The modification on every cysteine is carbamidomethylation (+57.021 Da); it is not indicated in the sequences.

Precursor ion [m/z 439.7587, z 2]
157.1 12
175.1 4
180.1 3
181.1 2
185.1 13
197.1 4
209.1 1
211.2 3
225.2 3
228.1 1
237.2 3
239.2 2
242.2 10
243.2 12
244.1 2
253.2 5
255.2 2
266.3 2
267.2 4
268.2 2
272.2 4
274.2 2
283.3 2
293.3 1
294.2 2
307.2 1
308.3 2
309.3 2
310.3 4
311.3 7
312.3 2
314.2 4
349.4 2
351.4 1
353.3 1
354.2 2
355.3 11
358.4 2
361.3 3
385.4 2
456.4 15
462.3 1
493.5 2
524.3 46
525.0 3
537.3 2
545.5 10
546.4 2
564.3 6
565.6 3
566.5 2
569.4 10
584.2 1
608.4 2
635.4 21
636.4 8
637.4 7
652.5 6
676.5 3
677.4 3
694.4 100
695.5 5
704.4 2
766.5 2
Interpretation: ALGLSYVR, probability 0.99
Chemical formula: C40H67N11O11 | Precursor error: +0.8 ppm | Matched intensity: 51% | Backbone bonds with an ion: 5 of 7 | Protein: 3-deoxy-D-manno-octulosonic acid transferase (B9G79_07380, A0A1Z3N7I9) | Location: 290-297 | Organism: Bdellovibrio bacteriovorus | Measured neutral mass: 877.503 Da
Annotation:
175.1 y(1)
274.2 y(2)
524.3 y(4)
694.4 y(6)
185.1 b(2)
242.2 b(3)
355.3 b(4)
704.4 b(7)
157.1 a(2) or y(1)-H2O
695.5 y(6)+i

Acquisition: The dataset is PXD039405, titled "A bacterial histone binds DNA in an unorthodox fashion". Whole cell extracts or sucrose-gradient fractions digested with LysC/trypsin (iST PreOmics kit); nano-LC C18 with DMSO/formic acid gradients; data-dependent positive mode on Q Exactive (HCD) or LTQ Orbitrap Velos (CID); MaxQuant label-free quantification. Sample conditions: organism: Bdellovibrio bacteriovorus; material: cells; extract: sucrose gradient top fraction (soluble cytosolic proteins); method: LTQ Orbitrap Velos, CID, 120 min stepped gradient. Peptides were produced with trypsin as the protease. Fragmentation | CID. Fragment m/z values are accurate only to about 0.5.